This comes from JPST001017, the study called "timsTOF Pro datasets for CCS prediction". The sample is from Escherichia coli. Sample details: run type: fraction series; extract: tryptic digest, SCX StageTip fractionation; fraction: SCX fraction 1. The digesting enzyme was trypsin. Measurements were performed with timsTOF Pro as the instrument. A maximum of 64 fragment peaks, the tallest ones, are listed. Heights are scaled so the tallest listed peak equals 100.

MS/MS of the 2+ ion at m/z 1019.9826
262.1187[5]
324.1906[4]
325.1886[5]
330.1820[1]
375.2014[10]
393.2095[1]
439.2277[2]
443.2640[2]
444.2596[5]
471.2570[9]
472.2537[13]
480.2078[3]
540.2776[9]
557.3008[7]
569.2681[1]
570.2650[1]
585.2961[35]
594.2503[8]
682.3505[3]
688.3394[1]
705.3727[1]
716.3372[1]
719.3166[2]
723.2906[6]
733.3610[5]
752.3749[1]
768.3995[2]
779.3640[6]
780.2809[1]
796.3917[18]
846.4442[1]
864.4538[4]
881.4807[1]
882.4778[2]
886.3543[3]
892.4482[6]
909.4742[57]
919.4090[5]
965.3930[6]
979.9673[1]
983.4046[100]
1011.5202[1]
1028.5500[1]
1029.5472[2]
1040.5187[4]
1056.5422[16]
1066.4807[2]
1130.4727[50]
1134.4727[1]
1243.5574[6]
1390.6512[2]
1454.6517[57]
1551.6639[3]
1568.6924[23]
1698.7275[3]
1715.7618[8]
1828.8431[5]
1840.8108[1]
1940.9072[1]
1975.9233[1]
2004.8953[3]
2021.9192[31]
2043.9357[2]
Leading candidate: [Gln->pyro-Glu]-QVIFNPNLFPYENM[Oxidation]EGK (prob. 0.99)
Monoisotopic mass: 2037.9506 Da; Mass error: +0.0 ppm; Bonds covered: 12 of 16; Species: Escherichia coli
Annotation:
262.1187	int FN
324.1906	b3
375.2014	int IFN
439.2277	int NPNL
443.2640	a4
471.2570	b4
472.2537	int IFNP
480.2078	y4
557.3008	a5
585.2961	b5
594.2503	y5
682.3505	b6
719.3166	y12-NH3^2+
723.2906	y6
768.3995	a7
779.3640	b7-NH3
780.2809	int PYENM[Oxidation]E
796.3917	b7
881.4807	a8
886.3543	y7
892.4482	b8-NH3
909.4742	b8
919.4090	y8-CH4SO
965.3930	y8-H2O
983.4046	y8
1028.5500	a9
1056.5422	b9
1066.4807	y9-CH4SO
1130.4727	y9
1243.5574	y10
1390.6512	y12-CH4SO
1454.6517	y12
1551.6639	y13-NH3
1568.6924	y13
1698.7275	y14-NH3
1715.7618	y14
1828.8431	y15